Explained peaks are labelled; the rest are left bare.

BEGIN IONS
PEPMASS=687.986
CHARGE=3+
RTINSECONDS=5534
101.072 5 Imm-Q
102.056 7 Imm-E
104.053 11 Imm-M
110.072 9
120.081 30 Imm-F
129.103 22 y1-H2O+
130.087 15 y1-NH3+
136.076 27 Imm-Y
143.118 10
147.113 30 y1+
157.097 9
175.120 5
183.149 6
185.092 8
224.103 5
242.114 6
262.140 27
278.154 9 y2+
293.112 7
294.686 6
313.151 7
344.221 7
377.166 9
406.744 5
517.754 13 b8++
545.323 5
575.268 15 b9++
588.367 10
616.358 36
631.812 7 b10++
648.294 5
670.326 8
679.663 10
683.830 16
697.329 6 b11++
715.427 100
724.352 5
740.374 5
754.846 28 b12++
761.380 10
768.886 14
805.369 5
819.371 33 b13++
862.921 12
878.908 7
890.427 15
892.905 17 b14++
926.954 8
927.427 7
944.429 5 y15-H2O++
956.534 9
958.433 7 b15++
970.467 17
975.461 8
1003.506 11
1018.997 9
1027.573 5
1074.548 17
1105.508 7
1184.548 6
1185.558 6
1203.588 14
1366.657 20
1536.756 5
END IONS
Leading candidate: RDRSQLYDDLMDEFMK
How sure: 99%
Runners-up: n/a
Modified residues: none
Formula: C87H136N24O30S2
Monoisotopic mass: 2060.9296 Da
Intensity explained: 35%
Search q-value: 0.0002

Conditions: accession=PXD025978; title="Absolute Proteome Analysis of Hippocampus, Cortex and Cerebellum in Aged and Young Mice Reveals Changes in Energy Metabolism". The specimen is from Mus musculus. Sample details: strain: C57BL/10J; extract: SDS lysate, MED FASP LysC and trypsin digest. Protein cleavage by trypsin. Acquisition: HCD on Q Exactive HF.